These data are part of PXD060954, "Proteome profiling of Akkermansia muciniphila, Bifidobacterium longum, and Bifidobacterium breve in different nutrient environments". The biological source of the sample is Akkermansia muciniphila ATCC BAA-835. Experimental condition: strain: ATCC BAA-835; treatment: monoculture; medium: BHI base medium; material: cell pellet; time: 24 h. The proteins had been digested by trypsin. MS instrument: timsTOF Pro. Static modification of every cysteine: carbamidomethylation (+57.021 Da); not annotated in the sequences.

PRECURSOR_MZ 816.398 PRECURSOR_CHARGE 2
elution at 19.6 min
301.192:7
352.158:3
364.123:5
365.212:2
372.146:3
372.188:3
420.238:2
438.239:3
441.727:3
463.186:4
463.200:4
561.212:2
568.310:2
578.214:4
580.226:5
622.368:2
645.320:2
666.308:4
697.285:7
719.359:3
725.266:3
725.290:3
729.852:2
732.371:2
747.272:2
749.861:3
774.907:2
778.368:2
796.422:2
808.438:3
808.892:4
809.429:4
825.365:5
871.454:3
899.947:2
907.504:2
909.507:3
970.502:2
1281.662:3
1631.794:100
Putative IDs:
1. EN[Ammonia-loss]HVDFVWAIHPGK (70%)
Measured neutral mass: 1630.781 Da
Annotated peaks: 301.192 (y3); 364.123 (b3); 438.239 (y4); 463.200 (b4); 578.214 (b5); 622.368 (y6); 666.308 (b11^2); 697.285 (a6); 725.290 (b6); 808.438 (y7); 907.504 (y8); 1631.794 (precursor)